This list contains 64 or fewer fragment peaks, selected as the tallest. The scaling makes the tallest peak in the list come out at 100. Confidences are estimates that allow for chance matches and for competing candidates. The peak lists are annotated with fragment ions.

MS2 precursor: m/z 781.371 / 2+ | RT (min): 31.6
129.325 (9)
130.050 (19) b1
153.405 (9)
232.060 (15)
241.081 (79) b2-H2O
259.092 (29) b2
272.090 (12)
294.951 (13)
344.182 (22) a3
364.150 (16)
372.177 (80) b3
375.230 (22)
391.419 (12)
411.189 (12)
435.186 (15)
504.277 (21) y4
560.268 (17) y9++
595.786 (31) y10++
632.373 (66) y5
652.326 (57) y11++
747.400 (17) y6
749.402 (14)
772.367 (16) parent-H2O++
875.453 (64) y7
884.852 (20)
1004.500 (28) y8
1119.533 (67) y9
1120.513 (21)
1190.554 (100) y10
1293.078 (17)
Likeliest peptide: [+42.0106]-SELADEQDKETVR, probability 99%
Mods: acetylation on the N-terminus | Theoretical neutral mass: 1560.7267 Da | Matched intensity: 78% | Bond coverage: 9 of 12 | Source protein: Proton-activated chloride channel (PACC1, Q9H813) | Precursor neutral mass: 1560.727 Da | Order not fixed by the main ion series: E10-R13

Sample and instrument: Sample organism: Homo sapiens. Ion dissociation was performed by HCD.